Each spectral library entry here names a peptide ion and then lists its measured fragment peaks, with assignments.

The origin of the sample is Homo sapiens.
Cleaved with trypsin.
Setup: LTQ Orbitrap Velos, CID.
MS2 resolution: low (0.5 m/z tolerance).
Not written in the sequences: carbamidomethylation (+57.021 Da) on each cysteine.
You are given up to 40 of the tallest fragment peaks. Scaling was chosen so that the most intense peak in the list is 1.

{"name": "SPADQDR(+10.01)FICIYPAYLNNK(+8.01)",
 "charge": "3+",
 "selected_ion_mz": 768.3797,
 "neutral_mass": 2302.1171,
 "data": [[414.2,0.09,"y7++"],[424.3,0.10],[496.0,0.10,"y4 or y8++"],[555.4,0.07],[600.7,0.20,"b10++"],[601.3,0.09],[643.4,0.14],[657.3,0.16,"b11++"],[659.3,0.11,"y5"],[682.1,0.08],[724.6,0.10],[725.5,0.11],[728.9,0.10],[730.2,0.28,"y6 or b12-H2O++"],[737.4,0.07],[738.6,0.18,"b12++"],[739.5,0.23],[826.8,0.07],[827.4,1.00,"y7"],[828.4,0.38,"y7 iso1"],[829.4,0.13],[872.8,0.07],[876.5,0.07],[879.4,0.08],[889.8,0.11],[891.1,0.46],[891.8,0.12],[904.3,0.07,"b15++"],[927.6,0.09],[928.6,0.12],[940.7,0.09],[978.6,0.09],[980.2,0.07],[990.5,0.21,"y8"],[992.5,0.10],[1012.4,0.07],[1040.4,0.08,"b9"],[1060.1,0.16,"y17++"],[1103.5,0.07,"y9"],[1109.5,0.07]]}
Match confidence: 99%

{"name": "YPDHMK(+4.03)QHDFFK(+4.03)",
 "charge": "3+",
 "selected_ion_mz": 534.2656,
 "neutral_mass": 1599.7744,
 "data": [[358.2,0.07,"b3-H2O"],[376.2,0.09,"b3"],[404.3,0.12],[405.3,0.08],[409.5,0.11,"y9+++"],[441.5,0.11],[445.3,0.21,"y3"],[447.6,0.12],[474.1,0.44],[479.7,0.80,"y7++"],[480.4,0.51],[544.4,0.13],[560.2,0.13,"y4"],[561.5,0.10],[569.9,0.09,"b9-H2O++"],[578.9,0.15,"b9++"],[604.1,0.07],[605.0,0.15],[613.1,0.76,"y9++"],[613.9,0.52],[630.4,0.13],[644.5,0.22],[652.3,0.17,"b10++"],[653.4,0.15],[661.8,0.11],[662.6,0.15],[670.6,0.34],[671.3,0.40,"y10++"],[671.9,0.09],[697.3,0.16,"y5"],[701.1,0.08],[710.3,0.47],[711.1,0.18],[712.1,0.10],[718.1,0.16],[719.2,1.00,"y11++"],[720.0,0.67],[726.0,0.28,"b11++"],[734.9,0.09],[825.5,0.10,"y6"]]}
Match confidence: 99%